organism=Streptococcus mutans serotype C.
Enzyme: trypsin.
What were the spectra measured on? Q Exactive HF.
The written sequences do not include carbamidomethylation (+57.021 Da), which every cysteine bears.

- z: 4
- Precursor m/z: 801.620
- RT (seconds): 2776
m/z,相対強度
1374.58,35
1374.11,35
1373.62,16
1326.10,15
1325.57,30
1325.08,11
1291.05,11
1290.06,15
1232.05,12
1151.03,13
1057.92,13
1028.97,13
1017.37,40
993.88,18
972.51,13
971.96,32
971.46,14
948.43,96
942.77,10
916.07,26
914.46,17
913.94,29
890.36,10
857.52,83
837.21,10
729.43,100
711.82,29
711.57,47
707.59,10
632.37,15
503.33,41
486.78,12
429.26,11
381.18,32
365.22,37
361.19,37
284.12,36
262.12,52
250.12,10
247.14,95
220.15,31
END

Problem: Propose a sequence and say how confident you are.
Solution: VFNPPADYNEDDYYQREDDKPETVKR
Estimated confidence: 0.99

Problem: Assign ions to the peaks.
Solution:
247.14  b2
262.12  internal FN
284.12  internal PAD
361.19  b3
365.22  y6 2+
381.18  internal PPAD
429.26  y7 2+
486.78  y8 2+
503.33  y4
632.37  y5
711.57  y23 4+
711.82  y23 4+ 13C
729.43  y6
857.52  y7
913.94  y14 2+
916.07  y22 3+
948.43  y23 3+
971.46  y15 2+
1028.97  y16 2+
1232.05  y19 2+
1325.08  y21 2+
1325.57  y21 2+ 13C
1373.62  y22 2+
1374.11  y22 2+ 13C